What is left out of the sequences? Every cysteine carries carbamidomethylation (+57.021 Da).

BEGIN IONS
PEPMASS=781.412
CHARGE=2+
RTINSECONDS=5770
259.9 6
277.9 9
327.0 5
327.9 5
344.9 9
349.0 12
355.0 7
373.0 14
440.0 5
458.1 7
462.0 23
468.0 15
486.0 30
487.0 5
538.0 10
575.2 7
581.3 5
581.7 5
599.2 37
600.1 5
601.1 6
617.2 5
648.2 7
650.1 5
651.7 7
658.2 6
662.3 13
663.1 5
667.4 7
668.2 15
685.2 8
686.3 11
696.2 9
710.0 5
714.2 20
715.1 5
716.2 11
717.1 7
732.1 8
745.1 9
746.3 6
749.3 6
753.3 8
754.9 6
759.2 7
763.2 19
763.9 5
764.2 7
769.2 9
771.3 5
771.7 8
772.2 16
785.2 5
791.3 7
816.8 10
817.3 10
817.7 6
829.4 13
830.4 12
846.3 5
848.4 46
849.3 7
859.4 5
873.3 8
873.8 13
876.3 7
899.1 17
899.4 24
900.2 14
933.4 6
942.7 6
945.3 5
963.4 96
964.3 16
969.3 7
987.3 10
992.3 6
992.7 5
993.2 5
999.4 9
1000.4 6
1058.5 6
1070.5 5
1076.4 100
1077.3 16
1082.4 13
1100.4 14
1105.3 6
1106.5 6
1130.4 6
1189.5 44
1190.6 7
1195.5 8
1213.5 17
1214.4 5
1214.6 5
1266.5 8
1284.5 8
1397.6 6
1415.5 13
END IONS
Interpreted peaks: 277.9 -> y2, 349.0 -> y3, 462.0 -> y4, 575.2 -> y5, 662.3 -> y6, 791.3 -> y7, 848.4 -> y8, 963.4 -> y9, 1076.4 -> y10, 1189.5 -> y11, 651.7 -> y12++, 259.9 -> b3, 373.0 -> b4, 486.0 -> b5, 599.2 -> b6, 714.2 -> b7, 771.3 -> b8, 987.3 -> b10, 1100.4 -> b11, 1213.5 -> b12, 1284.5 -> b13, 1415.5 -> b14, 945.3 -> y9-H2O, 1058.5 -> y10-H2O, 355.0 -> b4-H2O, 468.0 -> b5-H2O, 581.3 -> b6-H2O, 696.2 -> b7-H2O, 753.3 -> b8-H2O, 969.3 -> b10-H2O, 1082.4 -> b11-H2O, 1195.5 -> b12-H2O, 1266.5 -> b13-H2O, 1397.6 -> b14-H2O, 344.9 -> a4, 458.1 -> a5, 686.3 -> a7, 772.2 -> precursor-H2O++, 487.0 -> b5 iso1, 600.1 -> b6 iso1, 663.1 -> y6 iso1, 715.1 -> b7 iso1, 849.3 -> y8 iso1, 964.3 -> y9 iso1, 1077.3 -> y10 iso1, 1190.6 -> y11 iso1, 1214.4 -> b12 iso1
Proposed sequence: SGDILLDGESILAMK [very high]
Elemental formula: C67H116N16O24S
Explained intensity: 64%
Backbone bonds with an ion: 12 of 14
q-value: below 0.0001
Residues whose order the peaks leave open: S1-D3

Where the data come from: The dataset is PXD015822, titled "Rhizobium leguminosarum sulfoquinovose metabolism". Species of origin: Rhizobium cf. leguminosarum. Protease used: trypsin. Instrument: LTQ Orbitrap Elite, CID. Fragment masses are of low resolution, good to about 0.5 m/z.